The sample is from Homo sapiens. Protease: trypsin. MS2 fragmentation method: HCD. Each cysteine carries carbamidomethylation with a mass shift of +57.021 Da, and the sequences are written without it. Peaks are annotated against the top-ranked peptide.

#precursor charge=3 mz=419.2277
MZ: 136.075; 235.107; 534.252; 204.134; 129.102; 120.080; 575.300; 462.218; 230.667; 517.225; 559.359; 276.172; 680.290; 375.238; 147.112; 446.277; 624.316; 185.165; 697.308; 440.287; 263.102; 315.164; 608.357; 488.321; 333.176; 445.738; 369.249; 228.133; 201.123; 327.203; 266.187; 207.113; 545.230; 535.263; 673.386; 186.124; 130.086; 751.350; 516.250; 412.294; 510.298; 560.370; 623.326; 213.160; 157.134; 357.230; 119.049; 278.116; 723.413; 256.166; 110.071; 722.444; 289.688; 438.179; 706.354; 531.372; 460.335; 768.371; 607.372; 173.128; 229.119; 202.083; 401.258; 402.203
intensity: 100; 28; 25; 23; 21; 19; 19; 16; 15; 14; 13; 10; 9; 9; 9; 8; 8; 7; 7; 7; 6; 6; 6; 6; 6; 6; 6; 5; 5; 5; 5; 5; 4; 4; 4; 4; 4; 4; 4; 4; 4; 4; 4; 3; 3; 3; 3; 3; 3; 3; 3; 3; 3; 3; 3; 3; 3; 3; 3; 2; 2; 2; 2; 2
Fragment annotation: y1 +K at 147.112; y2 +G at 204.134; y3 +E at 333.176; y5 +NS at 534.252; y6 +Y at 697.308; b2 +FK at 276.172; b3 +V at 375.238; b4 +I at 488.321; b5 +A at 559.359; y1-H2O at 129.102; y1-NH3 at 130.086; y2-H2O at 186.124; y3-H2O at 315.164; y5-NH3 at 517.225; y6-NH3 at 680.290; b3-H2O at 357.230; internal VI-CO at 185.165; internal NS at 202.083; internal AY-CO at 207.113; internal VI at 213.160; internal AY at 235.107; imm F at 120.080; imm Y at 136.075
Peptide: FKVIAYNSEGK [99%]
Elemental formula: C58H90N14O17
Calculated monoisotopic mass: 1254.6608 Da
Precursor error: +0.3 ppm
Intensity explained: 62%
Backbone bonds with an ion: 8 of 10
Source protein: Fibronectin type-III domain-containing protein 3A (FNDC3A, Q9Y2H6)
Organism: Homo sapiens
Neutral mass: 1254.661 Da
Residues the ladder does not order: F1-K2, N7-S8